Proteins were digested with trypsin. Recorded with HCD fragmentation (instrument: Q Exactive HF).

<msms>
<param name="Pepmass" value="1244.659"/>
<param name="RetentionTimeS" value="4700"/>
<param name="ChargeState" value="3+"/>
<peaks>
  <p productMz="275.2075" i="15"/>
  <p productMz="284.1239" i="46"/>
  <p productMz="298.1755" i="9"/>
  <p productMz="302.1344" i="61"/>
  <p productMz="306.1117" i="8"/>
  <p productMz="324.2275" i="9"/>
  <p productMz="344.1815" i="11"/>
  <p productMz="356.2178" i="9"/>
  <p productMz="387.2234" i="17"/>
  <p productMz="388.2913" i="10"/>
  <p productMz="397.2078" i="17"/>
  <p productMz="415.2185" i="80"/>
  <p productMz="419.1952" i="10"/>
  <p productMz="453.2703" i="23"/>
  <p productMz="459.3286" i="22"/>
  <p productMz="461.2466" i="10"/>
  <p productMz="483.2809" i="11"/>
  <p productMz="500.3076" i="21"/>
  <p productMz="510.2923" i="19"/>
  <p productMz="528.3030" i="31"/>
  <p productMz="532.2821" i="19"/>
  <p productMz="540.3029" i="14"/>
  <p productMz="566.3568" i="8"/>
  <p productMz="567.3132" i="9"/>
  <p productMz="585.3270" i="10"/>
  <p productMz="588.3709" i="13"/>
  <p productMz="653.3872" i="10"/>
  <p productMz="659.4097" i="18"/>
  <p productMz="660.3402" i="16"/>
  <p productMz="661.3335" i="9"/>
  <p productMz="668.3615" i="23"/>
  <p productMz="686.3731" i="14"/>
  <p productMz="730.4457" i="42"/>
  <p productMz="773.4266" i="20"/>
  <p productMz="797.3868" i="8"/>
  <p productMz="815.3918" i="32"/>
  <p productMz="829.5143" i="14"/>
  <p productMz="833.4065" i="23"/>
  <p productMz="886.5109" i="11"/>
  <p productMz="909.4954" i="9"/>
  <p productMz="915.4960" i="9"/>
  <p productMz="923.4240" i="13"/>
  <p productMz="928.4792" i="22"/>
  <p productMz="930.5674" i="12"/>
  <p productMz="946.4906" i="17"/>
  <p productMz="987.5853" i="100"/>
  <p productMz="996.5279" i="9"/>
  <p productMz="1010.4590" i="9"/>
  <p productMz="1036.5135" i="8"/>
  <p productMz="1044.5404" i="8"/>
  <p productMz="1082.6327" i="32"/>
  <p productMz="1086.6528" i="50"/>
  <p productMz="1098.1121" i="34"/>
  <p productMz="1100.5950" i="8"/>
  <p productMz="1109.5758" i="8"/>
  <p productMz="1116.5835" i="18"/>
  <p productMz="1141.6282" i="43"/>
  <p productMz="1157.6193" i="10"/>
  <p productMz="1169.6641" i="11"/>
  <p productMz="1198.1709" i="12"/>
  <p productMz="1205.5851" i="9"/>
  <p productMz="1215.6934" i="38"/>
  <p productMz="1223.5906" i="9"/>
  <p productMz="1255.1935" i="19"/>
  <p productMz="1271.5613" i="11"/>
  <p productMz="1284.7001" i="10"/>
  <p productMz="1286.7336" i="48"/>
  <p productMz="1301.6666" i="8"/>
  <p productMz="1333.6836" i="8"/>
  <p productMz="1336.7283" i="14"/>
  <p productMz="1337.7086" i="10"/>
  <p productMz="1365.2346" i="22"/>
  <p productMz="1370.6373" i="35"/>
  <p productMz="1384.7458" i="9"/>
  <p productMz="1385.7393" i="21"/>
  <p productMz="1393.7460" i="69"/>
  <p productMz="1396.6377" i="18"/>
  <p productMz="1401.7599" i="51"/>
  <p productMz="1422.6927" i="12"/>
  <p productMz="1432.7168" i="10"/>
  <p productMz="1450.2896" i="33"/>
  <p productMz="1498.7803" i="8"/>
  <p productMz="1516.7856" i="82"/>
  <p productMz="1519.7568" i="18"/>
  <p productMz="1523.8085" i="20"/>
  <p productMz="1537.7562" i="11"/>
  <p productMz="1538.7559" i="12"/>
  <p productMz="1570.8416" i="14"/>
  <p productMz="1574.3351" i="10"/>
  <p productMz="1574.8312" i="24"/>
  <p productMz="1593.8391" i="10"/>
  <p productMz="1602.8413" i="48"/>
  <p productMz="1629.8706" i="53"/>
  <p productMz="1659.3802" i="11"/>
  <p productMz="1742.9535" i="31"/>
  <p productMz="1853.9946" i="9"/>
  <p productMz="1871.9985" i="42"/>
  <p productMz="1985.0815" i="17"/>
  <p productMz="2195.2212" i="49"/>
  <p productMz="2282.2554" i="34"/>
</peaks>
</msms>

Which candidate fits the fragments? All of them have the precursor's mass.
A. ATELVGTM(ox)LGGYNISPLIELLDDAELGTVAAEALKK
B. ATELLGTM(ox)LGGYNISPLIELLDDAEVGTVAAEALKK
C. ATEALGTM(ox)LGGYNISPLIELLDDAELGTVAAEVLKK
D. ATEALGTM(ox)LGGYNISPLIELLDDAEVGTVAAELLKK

Candidate B. b and y ions that find a matching peak: 12 for A, 41 for B, 3 for C and 3 for D.

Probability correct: 0.99
Fragment ions: 275.2075 is y2 +KK; 388.2913 is y3 +L; 459.3286 is y4 +A; 588.3709 is y5 +E; 659.4097 is y6 +A; 730.4457 is y7 +A; 829.5143 is y8 +V; 930.5674 is y9 +T; 987.5853 is y10 +G; 1086.6528 is y11 +V; 1215.6934 is y12 +E; 1286.7336 is y13 +A; 1401.7599 is y14 +D; 1516.7856 is y15 +D; 1629.8706 is y16 +L; 1742.9535 is y17 +L; 1871.9985 is y18 +E; 1985.0815 is y19 +I; 2195.2212 is y21 +PL; 1098.1121 is y21^2+; 2282.2554 is y22 +S; 1141.6282 is y22^2+; 1198.1709 is y23^2+ +I; 1255.1935 is y24^2+ +N; 1336.7283 is y25^2+ +Y; 1365.2346 is y26^2+ +G; 1393.7460 is y27^2+ +G; 1450.2896 is y28^2+ +L; 1523.8085 is y29^2+ +M(ox); 1574.3351 is y30^2+ +T; 1602.8413 is y31^2+ +G; 1659.3802 is y32^2+ +L; 302.1344 is b3 +ATE; 415.2185 is b4 +L; 528.3030 is b5 +L; 585.3270 is b6 +G; 686.3731 is b7 +T; 833.4065 is b8 +M(ox); 946.4906 is b9 +L; 1223.5906 is b12 +GGY; 1537.7562 is b15 +NIS; 1498.7803 is y15-H2O; 1853.9946 is y18-H2O; 1570.8416 is y31-CH4SO^2+; 1593.8391 is y31-H2O^2+; 284.1239 is b3-H2O; 397.2078 is b4-H2O; 510.2923 is b5-H2O; 567.3132 is b6-H2O; 668.3615 is b7-H2O; 815.3918 is b8-H2O; 928.4792 is b9-H2O; 1205.5851 is b12-H2O; 1432.7168 is b14-H2O; 1519.7568 is b15-H2O; 387.2234 is a4; 500.3076 is a5; 298.1755 is internal-ISP; 306.1117 is internal-GTM(ox); 324.2275 is internal-PLI; 344.1815 is internal-TEL; 356.2178 is internal-ELL; 419.1952 is internal-LGTM(ox); 453.2703 is internal-PLIE; 566.3568 is internal-PLIEL; 1538.7559 is b15 isotope; 1574.8312 is y30^2+ isotope